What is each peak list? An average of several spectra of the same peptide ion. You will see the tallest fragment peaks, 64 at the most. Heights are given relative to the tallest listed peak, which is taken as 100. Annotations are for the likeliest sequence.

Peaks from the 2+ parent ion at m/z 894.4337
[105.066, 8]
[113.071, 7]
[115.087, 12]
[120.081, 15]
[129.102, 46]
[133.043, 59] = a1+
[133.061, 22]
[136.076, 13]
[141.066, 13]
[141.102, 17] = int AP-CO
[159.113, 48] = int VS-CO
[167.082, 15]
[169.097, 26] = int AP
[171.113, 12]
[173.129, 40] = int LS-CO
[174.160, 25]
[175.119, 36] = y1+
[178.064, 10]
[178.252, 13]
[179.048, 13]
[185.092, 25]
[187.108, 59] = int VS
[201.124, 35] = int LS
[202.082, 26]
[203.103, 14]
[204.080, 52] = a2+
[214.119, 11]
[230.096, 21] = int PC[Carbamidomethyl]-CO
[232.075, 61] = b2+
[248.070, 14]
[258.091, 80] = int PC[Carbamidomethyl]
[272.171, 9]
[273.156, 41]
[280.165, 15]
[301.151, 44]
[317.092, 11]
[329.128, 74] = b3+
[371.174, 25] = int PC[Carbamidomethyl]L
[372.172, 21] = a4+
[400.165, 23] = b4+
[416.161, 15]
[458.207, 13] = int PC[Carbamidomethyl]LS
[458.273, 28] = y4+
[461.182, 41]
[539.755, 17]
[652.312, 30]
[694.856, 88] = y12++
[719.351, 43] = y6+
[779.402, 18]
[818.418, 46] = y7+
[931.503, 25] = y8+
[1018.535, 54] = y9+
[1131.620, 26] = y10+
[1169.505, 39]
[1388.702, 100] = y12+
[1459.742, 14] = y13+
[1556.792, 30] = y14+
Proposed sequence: C[Carbamidomethyl]APAPC[Carbamidomethyl]LSLVC[Carbamidomethyl]TPVSR, secure
Modifications: carbamidomethylation on C1, carbamidomethylation on C6 and carbamidomethylation on C11
Intensity explained: 66%
Bonds covered: 10 of 15

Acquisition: Species sampled: Homo sapiens. Fragmented by HCD.